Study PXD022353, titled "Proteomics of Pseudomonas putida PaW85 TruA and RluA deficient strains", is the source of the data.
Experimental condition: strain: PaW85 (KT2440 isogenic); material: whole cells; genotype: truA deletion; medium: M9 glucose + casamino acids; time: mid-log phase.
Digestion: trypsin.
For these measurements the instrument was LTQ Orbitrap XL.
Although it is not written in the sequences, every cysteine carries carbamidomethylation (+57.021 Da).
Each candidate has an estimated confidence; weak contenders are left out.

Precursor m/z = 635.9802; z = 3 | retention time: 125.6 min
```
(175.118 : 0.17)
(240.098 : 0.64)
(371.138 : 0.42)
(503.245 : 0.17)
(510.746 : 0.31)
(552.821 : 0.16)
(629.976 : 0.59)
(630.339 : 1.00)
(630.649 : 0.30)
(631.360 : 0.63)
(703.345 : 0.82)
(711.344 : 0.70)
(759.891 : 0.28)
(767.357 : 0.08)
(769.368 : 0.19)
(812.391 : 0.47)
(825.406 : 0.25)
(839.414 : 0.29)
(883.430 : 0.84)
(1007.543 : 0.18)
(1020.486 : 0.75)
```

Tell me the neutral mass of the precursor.
1904.919 Da, from (m/z − 1.00728) × 3.

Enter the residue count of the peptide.
16 amino acid residues.

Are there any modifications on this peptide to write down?
Modifications to report: none.

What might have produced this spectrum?
QQMLSAQVHATPFYER
Reliability: 0.99

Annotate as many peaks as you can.
y(1) (175.118), b(2)-NH3 (240.098), b(3)-NH3 (371.138), b(9)-H2O 2+ (503.245), y(8) 2+ (510.746), parent-H2O 3+ (629.976), y(12) 2+ (703.345), y(5) (711.344), y(13) 2+ (759.891), b(7)-H2O (769.368), y(6) (812.391), y(14) 2+ (825.406), y(7) (883.430), y(8) (1020.486)

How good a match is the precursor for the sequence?
Calculated m/z: 635.9807; error: -0.8 ppm.

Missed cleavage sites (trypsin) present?
The peptide contains none.